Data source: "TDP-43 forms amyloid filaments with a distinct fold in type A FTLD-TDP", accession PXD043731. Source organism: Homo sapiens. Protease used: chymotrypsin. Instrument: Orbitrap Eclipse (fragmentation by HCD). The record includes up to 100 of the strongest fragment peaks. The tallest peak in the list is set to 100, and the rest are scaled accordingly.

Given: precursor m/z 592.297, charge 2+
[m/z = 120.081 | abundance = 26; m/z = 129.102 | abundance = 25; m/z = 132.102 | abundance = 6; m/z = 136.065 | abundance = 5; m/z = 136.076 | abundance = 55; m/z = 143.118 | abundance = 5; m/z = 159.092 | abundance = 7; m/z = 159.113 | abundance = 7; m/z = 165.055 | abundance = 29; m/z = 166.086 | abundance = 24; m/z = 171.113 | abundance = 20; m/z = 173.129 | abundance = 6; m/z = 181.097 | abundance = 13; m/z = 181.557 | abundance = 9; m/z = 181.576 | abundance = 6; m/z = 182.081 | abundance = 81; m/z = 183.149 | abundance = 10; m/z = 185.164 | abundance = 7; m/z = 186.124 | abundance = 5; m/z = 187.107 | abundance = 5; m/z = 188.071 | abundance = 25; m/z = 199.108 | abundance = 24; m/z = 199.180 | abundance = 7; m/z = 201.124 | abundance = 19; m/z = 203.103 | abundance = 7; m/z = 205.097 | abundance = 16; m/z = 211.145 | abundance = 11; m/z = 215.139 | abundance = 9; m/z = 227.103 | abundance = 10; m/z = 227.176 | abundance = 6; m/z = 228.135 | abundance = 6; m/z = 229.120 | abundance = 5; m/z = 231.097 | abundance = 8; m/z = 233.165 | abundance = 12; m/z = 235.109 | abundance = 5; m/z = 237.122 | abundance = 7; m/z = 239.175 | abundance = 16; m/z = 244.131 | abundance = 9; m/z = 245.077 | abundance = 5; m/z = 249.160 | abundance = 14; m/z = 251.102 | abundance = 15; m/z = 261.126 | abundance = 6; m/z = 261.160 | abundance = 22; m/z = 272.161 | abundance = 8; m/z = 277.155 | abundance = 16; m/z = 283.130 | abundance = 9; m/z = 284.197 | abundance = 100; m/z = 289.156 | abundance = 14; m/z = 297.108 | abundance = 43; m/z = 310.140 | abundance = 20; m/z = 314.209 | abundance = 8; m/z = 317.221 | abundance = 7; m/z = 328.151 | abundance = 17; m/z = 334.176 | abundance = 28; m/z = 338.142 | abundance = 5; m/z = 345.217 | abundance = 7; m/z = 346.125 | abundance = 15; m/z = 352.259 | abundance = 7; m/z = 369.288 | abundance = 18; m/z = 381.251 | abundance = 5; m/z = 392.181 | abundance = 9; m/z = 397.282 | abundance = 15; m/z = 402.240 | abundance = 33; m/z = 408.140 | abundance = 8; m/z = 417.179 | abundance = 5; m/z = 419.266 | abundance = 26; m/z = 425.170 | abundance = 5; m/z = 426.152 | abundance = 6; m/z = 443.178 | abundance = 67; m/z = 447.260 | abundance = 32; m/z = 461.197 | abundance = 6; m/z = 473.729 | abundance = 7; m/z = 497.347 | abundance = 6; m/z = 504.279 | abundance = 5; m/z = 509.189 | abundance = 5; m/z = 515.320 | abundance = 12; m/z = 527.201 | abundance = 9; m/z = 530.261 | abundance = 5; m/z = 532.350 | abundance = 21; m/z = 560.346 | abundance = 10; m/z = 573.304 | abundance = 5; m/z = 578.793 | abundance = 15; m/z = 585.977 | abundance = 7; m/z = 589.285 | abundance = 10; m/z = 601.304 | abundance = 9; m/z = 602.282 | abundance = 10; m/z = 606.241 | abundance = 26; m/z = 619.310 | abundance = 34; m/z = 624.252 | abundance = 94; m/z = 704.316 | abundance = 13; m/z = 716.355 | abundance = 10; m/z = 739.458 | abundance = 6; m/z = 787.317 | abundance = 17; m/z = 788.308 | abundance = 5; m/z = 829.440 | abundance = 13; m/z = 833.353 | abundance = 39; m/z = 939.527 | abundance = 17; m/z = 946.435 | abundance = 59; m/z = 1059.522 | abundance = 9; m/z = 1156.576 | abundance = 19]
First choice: LGLLYPTEDY (99%)
Modifications: none; Elemental formula: C56H82N10O18; Theoretical neutral mass: 1182.5809 Da; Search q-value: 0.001; Protein: Trafficking protein particle complex subunit 2-like protein (TRAPPC2L, Q9UL33); Protein positions: 58-67; Precursor neutral mass: 1182.579 Da; Stretches of unproven order: L1-G2
Labelled peaks:
136.076 → Imm-Y
143.118 → a2
171.113 → b2
182.081 → y1
284.197 → b3
297.108 → y2
310.140 → internal PTE-H2O
328.151 → internal PTE
346.125 → internal TED
369.288 → a4
397.282 → b4
408.140 → y3-H2O
426.152 → y3
443.178 → internal PTED
447.260 → internal GLLY
509.189 → y4-H2O
527.201 → y4
532.350 → a5
560.346 → b5
606.241 → y5-H2O
624.252 → y5
787.317 → y6